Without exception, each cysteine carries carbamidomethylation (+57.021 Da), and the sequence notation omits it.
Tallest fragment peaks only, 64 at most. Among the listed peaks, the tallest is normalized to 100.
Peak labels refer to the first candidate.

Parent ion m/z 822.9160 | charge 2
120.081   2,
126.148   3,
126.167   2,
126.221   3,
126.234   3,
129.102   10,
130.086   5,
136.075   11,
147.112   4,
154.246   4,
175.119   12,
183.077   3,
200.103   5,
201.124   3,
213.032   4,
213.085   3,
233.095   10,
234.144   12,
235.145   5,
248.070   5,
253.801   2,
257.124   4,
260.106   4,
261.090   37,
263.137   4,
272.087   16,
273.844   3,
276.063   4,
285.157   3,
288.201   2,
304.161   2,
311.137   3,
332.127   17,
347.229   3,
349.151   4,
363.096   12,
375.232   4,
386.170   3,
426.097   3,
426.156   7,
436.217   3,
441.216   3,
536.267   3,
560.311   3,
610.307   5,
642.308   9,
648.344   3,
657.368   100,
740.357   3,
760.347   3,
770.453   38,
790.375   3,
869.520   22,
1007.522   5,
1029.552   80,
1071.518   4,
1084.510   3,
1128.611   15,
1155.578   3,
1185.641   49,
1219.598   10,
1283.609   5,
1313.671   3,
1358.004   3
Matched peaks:
| m/z | ion |
|---|---|
| 175.119 | y1 |
| 288.201 | y2 |
| 375.232 | y3 |
| 560.311 | y5 |
| 657.368 | y6 |
| 770.453 | y7 |
| 869.520 | y8 |
| 1029.552 | y9 |
| 1128.611 | y10 |
| 1185.641 | y11 |
| 261.090 | b2 |
| 332.127 | b3 |
| 648.344 | y12-H2O^2+ |
| 233.095 | a2 |
| 200.103 | internal AQ |
| 201.124 | internal SI |
| 257.124 | internal AQG |
| 260.106 | internal VC |
| 285.157 | internal QGV |
Peptide call: MEAQGVCVIPNASIR
Estimated probability: 99%
Molecular formula: C68H117N21O22S2
Mass error: +3.1 ppm
Explained intensity: 66%
Cleavages seen: 12 of 14
Measured neutral mass: 1643.817 Da

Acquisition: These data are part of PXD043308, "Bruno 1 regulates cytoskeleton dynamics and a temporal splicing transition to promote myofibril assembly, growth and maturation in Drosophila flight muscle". The sample originates from Drosophila melanogaster. The proteins underwent trypsin digestion. MS/MS on Q Exactive HF, fragmentation by HCD.